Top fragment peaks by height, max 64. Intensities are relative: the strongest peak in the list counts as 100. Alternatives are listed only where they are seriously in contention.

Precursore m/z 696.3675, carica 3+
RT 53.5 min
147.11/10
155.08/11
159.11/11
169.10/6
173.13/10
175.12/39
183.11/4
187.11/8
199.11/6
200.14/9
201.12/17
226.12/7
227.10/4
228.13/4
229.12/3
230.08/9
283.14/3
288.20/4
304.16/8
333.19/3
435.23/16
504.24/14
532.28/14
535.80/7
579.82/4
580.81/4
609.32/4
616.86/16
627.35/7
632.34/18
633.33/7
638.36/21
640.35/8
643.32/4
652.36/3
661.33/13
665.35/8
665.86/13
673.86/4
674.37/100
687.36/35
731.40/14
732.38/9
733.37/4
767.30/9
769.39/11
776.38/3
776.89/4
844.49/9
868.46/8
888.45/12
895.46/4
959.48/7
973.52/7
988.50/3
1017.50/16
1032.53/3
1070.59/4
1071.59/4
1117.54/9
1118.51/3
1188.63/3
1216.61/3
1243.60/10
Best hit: EVFRLQDEPELVKAEER
Match probability: 99%
PTMs: none | Formula: C91H147N25O31 | Bonds covered: 11 of 16 | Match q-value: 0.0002 | Organism: Dreissena polymorpha | Observed mass: 2086.081 Da | Residues whose order the peaks leave open: E1-V2, F3-R4, L5-D7, A14-E15
Peaks accounted for:
175.12 → y1
304.16 → y2
504.24 → y4
632.34 → y5
731.40 → y6
844.49 → y7
973.52 → y8
1070.59 → y9
535.80 → y9^2
229.12 → b2
532.28 → b4
888.45 → b7
1017.50 → b8
1243.60 → b10
769.39 → y13-H2O^2
627.35 → b5-H2O
201.12 → a2
1071.59 → y9+i

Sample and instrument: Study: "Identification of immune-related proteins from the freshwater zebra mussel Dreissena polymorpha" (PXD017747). The sample was obtained from Dreissena polymorpha. Proteins were subjected to digestion with trypsin. Acquired on Q Exactive HF.